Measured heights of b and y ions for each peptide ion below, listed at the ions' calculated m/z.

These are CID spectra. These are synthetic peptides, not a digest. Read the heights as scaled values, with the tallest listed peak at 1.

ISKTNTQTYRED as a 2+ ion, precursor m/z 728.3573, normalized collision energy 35
- mz=263.087 int=0.010 = y2
- mz=329.218 int=0.140 = b3
- mz=419.188 int=0.150 = y3
- mz=430.266 int=0.090 = b4
- mz=544.309 int=0.040 = b5
- mz=582.252 int=0.290 = y4
- mz=597.317 int=0.210 = b10²⁺
- mz=628.299 int=1.000 = y10²⁺
- mz=645.357 int=0.100 = b6
- mz=661.839 int=0.560 = b11²⁺
- mz=671.815 int=0.770 = y11²⁺
- mz=683.299 int=0.240 = y5
- mz=773.415 int=0.110 = b7
- mz=811.358 int=0.190 = y6
- mz=874.463 int=0.070 = b8
- mz=912.406 int=0.240 = y7
- mz=1026.449 int=0.440 = y8
- mz=1037.526 int=0.060 = b9
- mz=1127.496 int=0.890 = y9
- mz=1255.591 int=0.040 = y10
- mz=1342.623 int=0.020 = y11

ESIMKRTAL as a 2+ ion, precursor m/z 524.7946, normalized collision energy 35
- mz=217.082 int=0.045 = b2
- mz=330.166 int=0.091 = b3
- mz=360.215 int=0.182 = y6²⁺
- mz=416.757 int=0.364 = y7²⁺
- mz=459.247 int=0.591 = b8²⁺
- mz=460.288 int=1.000 = y4
- mz=588.383 int=0.545 = y5
- mz=589.301 int=0.136 = b5
- mz=719.423 int=0.500 = y6
- mz=832.507 int=0.091 = y7

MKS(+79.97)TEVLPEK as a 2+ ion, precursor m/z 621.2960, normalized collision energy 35
- mz=260.143 int=0.230 = b2
- mz=276.155 int=0.030 = y2
- mz=329.119 int=0.100 = b5²⁺
- mz=373.208 int=1.000 = y3
- mz=427.141 int=0.030 = b3
- mz=435.196 int=0.010 = b7²⁺
- mz=486.292 int=0.500 = y4
- mz=491.728 int=0.030 = y8²⁺
- mz=528.189 int=0.010 = b4
- mz=548.243 int=0.020 = b9²⁺
- mz=555.776 int=0.180 = y9²⁺
- mz=585.361 int=0.200 = y5
- mz=657.231 int=0.060 = b5
- mz=714.403 int=0.100 = y6
- mz=756.300 int=0.200 = b6
- mz=815.451 int=0.230 = y7
- mz=869.384 int=0.600 = b7
- mz=966.437 int=0.010 = b8
- mz=982.449 int=0.330 = y8
- mz=1095.479 int=0.070 = b9
- mz=1110.544 int=0.020 = y9

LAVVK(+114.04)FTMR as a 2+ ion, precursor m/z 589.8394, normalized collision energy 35
- mz=175.119 int=0.040 = y1
- mz=185.128 int=0.080 = b2
- mz=284.197 int=0.190 = b3
- mz=306.159 int=0.150 = y2
- mz=383.265 int=0.070 = b4
- mz=398.710 int=0.100 = y5²⁺
- mz=407.207 int=0.180 = y3
- mz=448.245 int=0.320 = y6²⁺
- mz=497.779 int=1.000 = y7²⁺
- mz=502.784 int=0.020 = b8²⁺
- mz=533.297 int=0.240 = y8²⁺
- mz=554.276 int=0.530 = y4
- mz=625.403 int=0.250 = b5
- mz=772.472 int=0.110 = b6
- mz=796.413 int=0.590 = y5
- mz=873.519 int=0.130 = b7
- mz=895.482 int=0.390 = y6
- mz=994.550 int=0.150 = y7
- mz=1004.560 int=0.100 = b8
- mz=1065.587 int=0.010 = y8

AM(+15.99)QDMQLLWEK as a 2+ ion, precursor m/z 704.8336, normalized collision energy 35
- mz=219.080 int=0.050 = b2
- mz=276.155 int=0.220 = y2
- mz=344.705 int=0.010 = y5²⁺
- mz=347.138 int=0.060 = b3
- mz=462.235 int=1.000 = y3
- mz=474.255 int=0.030 = y7²⁺
- mz=531.768 int=0.030 = y8²⁺
- mz=575.319 int=0.520 = y4
- mz=593.206 int=0.130 = b5
- mz=595.797 int=0.130 = y9²⁺
- mz=669.315 int=0.310 = y10²⁺
- mz=688.403 int=0.440 = y5
- mz=721.264 int=0.100 = b6
- mz=816.461 int=0.260 = y6
- mz=834.348 int=0.230 = b7
- mz=947.432 int=0.920 = b8
- mz=1062.529 int=0.300 = y8
- mz=1133.512 int=0.420 = b9
- mz=1190.587 int=0.740 = y9
- mz=1262.554 int=0.180 = b10

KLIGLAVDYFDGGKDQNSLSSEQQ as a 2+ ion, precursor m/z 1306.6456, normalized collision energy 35
- mz=412.292 int=0.010 = b4
- mz=491.210 int=0.020 = y4
- mz=525.376 int=0.100 = b5
- mz=578.242 int=0.070 = y5
- mz=596.413 int=0.110 = b6
- mz=691.326 int=0.040 = y6
- mz=695.481 int=0.210 = b7
- mz=746.829 int=0.020 = y14²⁺
- mz=778.358 int=0.050 = y7
- mz=810.508 int=0.480 = b8
- mz=860.949 int=0.010 = b16²⁺
- mz=892.401 int=0.040 = y8
- mz=961.486 int=0.010 = b18²⁺
- mz=973.572 int=0.160 = b9
- mz=1008.943 int=0.010 = y18²⁺
- mz=1018.028 int=0.070 = b19²⁺
- mz=1020.459 int=0.110 = y9
- mz=1044.461 int=0.010 = y19²⁺
- mz=1061.544 int=0.090 = b20²⁺
- mz=1101.003 int=0.010 = y20²⁺
- mz=1105.060 int=0.060 = b21²⁺
- mz=1120.640 int=0.220 = b10
- mz=1129.514 int=0.040 = y21²⁺
- mz=1135.486 int=0.050 = y10
- mz=1169.582 int=0.270 = b22²⁺
- mz=1186.056 int=0.050 = y22²⁺
- mz=1233.611 int=0.670 = b23²⁺
- mz=1235.667 int=1.000 = b11
- mz=1242.598 int=0.080 = y23²⁺
- mz=1263.581 int=0.070 = y11
- mz=1292.688 int=0.020 = b12
- mz=1320.603 int=0.050 = y12
- mz=1349.710 int=0.060 = b13
- mz=1377.624 int=0.920 = y13
- mz=1477.805 int=0.170 = b14
- mz=1492.651 int=0.180 = y14
- mz=1592.832 int=0.230 = b15
- mz=1639.719 int=0.150 = y15
- mz=1720.891 int=0.080 = b16
- mz=1802.783 int=0.380 = y16
- mz=1834.933 int=0.090 = b17
- mz=1917.810 int=0.170 = y17
- mz=1921.965 int=0.040 = b18

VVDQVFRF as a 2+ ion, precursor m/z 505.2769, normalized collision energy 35
- mz=166.086 int=0.140 = y1
- mz=199.144 int=0.290 = b2
- mz=314.171 int=0.100 = b3
- mz=322.187 int=0.230 = y2
- mz=406.208 int=0.090 = y6²⁺
- mz=422.737 int=0.700 = b7²⁺
- mz=442.230 int=0.130 = b4
- mz=455.743 int=0.030 = y7²⁺
- mz=469.256 int=0.510 = y3
- mz=541.298 int=0.260 = b5
- mz=568.324 int=0.230 = y4
- mz=688.366 int=0.130 = b6
- mz=696.383 int=0.120 = y5
- mz=811.410 int=1.000 = y6
- mz=844.468 int=0.280 = b7
- mz=910.478 int=0.040 = y7